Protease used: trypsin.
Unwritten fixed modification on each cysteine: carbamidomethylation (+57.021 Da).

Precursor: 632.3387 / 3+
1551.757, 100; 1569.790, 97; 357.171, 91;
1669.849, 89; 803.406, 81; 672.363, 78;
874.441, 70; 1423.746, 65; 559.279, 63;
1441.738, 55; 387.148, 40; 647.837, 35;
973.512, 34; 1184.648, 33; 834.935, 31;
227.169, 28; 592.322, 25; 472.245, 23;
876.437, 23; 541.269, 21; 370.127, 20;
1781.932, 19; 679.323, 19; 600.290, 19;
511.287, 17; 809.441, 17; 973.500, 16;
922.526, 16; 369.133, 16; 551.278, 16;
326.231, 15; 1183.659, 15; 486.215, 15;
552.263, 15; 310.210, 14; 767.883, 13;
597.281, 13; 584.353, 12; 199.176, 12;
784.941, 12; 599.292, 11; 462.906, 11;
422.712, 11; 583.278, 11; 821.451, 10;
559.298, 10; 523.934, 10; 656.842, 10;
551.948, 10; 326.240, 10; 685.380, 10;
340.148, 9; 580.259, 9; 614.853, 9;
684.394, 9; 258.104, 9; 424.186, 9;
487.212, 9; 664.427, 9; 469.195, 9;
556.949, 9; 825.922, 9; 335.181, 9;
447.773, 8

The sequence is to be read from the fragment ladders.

The precursor appears at m/z 632.3387 with charge 3+; its neutral mass is 1893.994 Da.

Here is the y series, read from the C-terminus and starting from water plus a proton (19.018):
y? 472.245: +453.227 = a stretch of undetermined residues
y? 559.279: +87.034 = S
y? 672.363: +113.084 = L/I
y? 803.406: +131.043 = M
y? 874.441: +71.035 = A
y? 973.512: +99.071 = V
y? 1183.659: +210.147 = a gap (could be L/I + P, in either order)
y? 1441.738: +258.079 = possibly E + E
y? 1569.790: +128.052 = Q
y? 1781.932: +212.142 = a gap (could be L/I + V, in either order)
Last y -> MH+ (whole peptide): 113.07 = L/I

b ladder as read from the N-terminus, with a proton (1.007) as the base:
b? 326.240: +325.233 = a stretch of undetermined residues
b? 809.441: +483.201 = a stretch of undetermined residues
b? 922.526: +113.085 = L/I

The complement of y 1183.659 lies 97.09 from b 809.441: P

Sequence with mass gaps: L[gap 212.142]Q[gap 258.079]PLVAMLS[gap 453.227]. Each L may be isoleucine.

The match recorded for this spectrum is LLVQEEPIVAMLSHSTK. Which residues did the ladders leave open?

212.142: LV, 212.152 by calculation
258.079: EE, 258.085 by calculation
453.227: HSTK, 453.234 by calculation
Peptide mass: 1894.023 Da (calculated).

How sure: 99%
Identified fragments:
mz,ion
310.210,int PIV
326.240,b3
387.148,int QEE
472.245,y4
486.215,int VQEE
523.934,y14 3+
541.269,y5-H2O
559.279,y5
592.322,y11 2+
647.837,y12-H2O 2+
656.842,y12 2+
672.363,y6
803.406,y7
809.441,b7
825.922,y15-H2O 2+
834.935,y15 2+
874.441,y8
922.526,b8
973.512,y9
1183.659,y11
1423.746,y13-H2O
1441.738,y13
1551.757,y14-H2O
1569.790,y14
1781.932,y16